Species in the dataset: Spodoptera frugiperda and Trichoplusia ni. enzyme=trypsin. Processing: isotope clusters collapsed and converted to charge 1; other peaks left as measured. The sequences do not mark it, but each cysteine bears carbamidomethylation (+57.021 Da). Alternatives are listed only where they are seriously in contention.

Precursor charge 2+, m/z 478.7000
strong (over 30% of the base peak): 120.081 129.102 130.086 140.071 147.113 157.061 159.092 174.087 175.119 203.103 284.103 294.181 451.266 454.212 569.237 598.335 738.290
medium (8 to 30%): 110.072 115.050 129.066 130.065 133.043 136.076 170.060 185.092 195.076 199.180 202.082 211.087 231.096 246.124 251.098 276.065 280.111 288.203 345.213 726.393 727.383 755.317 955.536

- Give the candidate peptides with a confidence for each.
  NSWDCFK
Confidence: 99%

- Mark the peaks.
  y4+: 569.237
Imm-F: 120.081
y2+: 294.181
y1+: 147.113
y3+: 454.212
a2+: 174.087
y1-H2O+: 129.102
Imm-W: 159.092
y1-NH3+: 130.086
y5-NH3+: 738.290
y5+: 755.317
internal DC: 276.065
b2+: 202.082
Imm-C(cam): 133.043

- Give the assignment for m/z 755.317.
  m/z 755.317 corresponds to y5+, i.e. the last 5 residues (WDCFK), charge 1+.

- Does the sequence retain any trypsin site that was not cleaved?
  No, none.